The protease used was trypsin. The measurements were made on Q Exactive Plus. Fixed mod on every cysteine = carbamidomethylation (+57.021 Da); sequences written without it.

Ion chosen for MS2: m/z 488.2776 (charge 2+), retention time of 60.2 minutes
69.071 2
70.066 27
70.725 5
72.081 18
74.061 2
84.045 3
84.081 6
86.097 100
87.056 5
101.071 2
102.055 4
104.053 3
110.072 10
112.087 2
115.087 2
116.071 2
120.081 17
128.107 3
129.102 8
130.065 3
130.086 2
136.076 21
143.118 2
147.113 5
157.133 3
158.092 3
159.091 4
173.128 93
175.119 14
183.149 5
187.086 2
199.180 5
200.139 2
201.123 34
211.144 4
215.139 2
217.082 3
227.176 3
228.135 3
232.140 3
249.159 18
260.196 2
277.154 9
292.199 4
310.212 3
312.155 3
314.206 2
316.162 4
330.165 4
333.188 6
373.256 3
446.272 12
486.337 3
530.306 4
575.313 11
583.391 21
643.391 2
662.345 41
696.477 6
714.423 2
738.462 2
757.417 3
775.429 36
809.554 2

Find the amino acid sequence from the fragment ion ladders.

Precursor m/z = 488.2776, charge = 2+, neutral mass = 974.541 Da.

y ladder (C-terminus first), start = water + proton (19.018):
y1 175.119: +156.101 = R
y2 232.140: +57.021 = G
y3 333.188: +101.048 = T
y4 446.272: +113.084 = L/I
y5 575.313: +129.041 = E
y6 662.345: +87.032 = S
y7 775.429: +113.084 = L/I
Remaining mass between the last y ion and MH+: 200.12 = maybe L/I + S, or T + V; order not shown

Beginning at a proton (1.007), read the b ions from the N-terminus:
b2 201.123: +200.116 = maybe L/I + S, or T + V; order not shown
b3 314.206: +113.083 = L/I

These steps get as far as [gap 200.116]LSELTGR, leaving the gaps open. L stands for leucine or isoleucine, which have the same mass.

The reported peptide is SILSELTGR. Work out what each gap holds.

200.116 Da is SI, whose residues add up to 200.116.
Peptide mass: 974.540 Da (calculated).

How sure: 0.99
Fragment annotation: 74.061 immonium T, 84.045 immonium E-H2O, 86.097 immonium L/I, 102.055 immonium E, 112.087 immonium R-NH3, 158.092 y1-NH3, 173.128 a2, 175.119 y1, 199.180 int IL-CO, 201.123 b2, 215.139 int LT, 217.082 int SE, 227.176 int IL, 232.140 y2, 312.155 int LSE-H2O, 314.206 b3, 316.162 y3-NH3, 330.165 int LSE, 333.188 y3, 446.272 y4, 575.313 y5, 662.345 y6, 757.417 y7-H2O, 775.429 y7